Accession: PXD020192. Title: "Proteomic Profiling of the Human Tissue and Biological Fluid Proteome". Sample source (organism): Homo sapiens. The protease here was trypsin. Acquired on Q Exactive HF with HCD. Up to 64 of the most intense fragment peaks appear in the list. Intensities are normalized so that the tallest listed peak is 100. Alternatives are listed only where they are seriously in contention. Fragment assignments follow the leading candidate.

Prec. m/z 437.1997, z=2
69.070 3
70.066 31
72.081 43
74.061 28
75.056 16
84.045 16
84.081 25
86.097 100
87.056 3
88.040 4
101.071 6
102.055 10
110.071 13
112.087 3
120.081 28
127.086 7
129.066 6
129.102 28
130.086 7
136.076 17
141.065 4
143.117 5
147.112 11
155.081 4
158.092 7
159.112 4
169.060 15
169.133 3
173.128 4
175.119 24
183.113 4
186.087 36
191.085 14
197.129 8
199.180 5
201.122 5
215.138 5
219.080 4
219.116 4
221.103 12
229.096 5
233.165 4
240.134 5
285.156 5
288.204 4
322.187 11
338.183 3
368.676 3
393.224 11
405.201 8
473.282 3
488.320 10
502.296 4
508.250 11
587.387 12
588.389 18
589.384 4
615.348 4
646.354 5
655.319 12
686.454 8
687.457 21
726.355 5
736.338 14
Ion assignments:
- 175.119: y1 +R
- 393.224: y3 +FA
- 508.250: y4 +D
- 655.319: y5 +F
- 726.355: y6 +A
- 219.080: b2 +M[Oxidation]A
- 158.092: y1-NH3
- 155.081: b2-CH4SO
- 191.085: a2
- 405.201: parent-CH4SO++
- 88.040: imm(D)
- 112.087: imm(R-NH3)
- 120.081: imm(F)
Candidates: {"M[Oxidation]AFDFAR": "85%"}
Monoisotopic mass: 872.3851 Da; Precursor mass error: -0.3 ppm; Bond coverage: 5 of 6; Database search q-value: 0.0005; Protein: Clathrin coat assembly protein AP180 (SNAP91, O60641); Position in protein: 141-147; Termini: one end was not made by the enzyme